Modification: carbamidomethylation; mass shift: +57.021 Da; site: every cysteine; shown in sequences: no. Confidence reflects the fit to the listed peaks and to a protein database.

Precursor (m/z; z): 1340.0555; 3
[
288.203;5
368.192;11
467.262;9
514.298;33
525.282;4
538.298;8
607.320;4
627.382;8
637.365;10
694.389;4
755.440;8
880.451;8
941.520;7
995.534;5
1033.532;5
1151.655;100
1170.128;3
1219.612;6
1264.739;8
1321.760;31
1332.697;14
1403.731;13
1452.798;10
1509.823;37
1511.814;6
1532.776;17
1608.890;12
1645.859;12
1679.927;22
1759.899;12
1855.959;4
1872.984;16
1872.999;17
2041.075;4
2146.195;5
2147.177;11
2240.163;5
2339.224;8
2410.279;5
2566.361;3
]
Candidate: LQVEHPVTEWIAEINLPAAQVAVGMGIPLWQIPEIR (50%); LQVEHPVTEWIAEINLPAAQVAVGMGIPLWQIPELR (50%)
Neutral mass: 4017.145 Da
Fragment matches (best match): [(1151.655, "y9"), (1509.823, "y13"), (514.298, "y4"), (1321.760, "y11"), (1679.927, "y15"), (1532.776, "b13"), (1872.984, "b16"), (1332.697, "b11"), (1403.731, "b12"), (1759.899, "b15"), (1608.890, "y14"), (1645.859, "b14"), (368.192, "internal PAAQ"), (1452.798, "y12"), (467.262, "internal PAAQV"), (627.382, "y5"), (880.451, "b15^2"), (538.298, "internal PAAQVA"), (755.440, "y6"), (1264.739, "y10"), (2339.224, "b21"), (941.520, "y7"), (1219.612, "b10"), (2410.279, "b22"), (2240.163, "b20"), (2146.195, "y20"), (1033.532, "b9"), (288.203, "y2"), (525.282, "internal PLWQ"), (1855.959, "b16-17"), (607.320, "b5"), (2041.075, "b18"), (1170.128, "b21^2"), (2566.361, "b24")]

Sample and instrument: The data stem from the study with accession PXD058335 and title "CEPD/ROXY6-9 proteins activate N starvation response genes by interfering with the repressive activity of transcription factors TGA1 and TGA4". The analysed material came from Arabidopsis thaliana. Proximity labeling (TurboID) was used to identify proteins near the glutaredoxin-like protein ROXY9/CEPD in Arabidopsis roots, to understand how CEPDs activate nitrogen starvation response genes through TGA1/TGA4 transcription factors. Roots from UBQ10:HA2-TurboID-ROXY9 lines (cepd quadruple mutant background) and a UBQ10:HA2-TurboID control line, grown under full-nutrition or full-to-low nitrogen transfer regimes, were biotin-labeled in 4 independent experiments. Sample details: strain: Col-0; material: root; treatment: biotin 150 µM, 1 h; extract: streptavidin pull-down of biotinylated proteins. Proteins were proteolysed with trypsin. These spectra were measured on Q Exactive HF. Peaks come from MaxQuant's processed lists, in which most multiply charged fragments are given as 1+.